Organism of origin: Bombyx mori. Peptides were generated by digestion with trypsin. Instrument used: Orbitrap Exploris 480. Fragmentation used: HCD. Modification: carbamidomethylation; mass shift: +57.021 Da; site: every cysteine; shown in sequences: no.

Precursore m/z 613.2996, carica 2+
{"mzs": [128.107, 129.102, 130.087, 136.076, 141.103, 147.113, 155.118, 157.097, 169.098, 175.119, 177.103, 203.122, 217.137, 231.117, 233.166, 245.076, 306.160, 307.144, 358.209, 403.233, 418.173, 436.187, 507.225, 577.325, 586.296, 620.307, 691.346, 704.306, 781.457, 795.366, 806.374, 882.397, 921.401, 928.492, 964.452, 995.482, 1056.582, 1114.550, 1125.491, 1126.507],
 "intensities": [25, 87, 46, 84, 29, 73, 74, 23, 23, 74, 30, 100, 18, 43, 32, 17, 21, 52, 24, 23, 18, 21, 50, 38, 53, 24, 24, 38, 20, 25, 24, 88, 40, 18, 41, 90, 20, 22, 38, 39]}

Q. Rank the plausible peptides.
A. VMLSNYDLDR, confident, 99%

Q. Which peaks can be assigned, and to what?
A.
203.122	a2
995.482	y8
882.397	y7
136.076	Y immonium
175.119	y1
231.117	b2
795.366	y6
403.233	y3

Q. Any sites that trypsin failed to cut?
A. Missed cleavages: none.

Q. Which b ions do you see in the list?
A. b2.

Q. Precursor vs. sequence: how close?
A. Error +3.1 ppm vs. calculated m/z 613.2977.

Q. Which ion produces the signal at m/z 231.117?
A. You are looking at b2 at m/z 231.117, which corresponds to the first 2 residues (VM), charge 1+.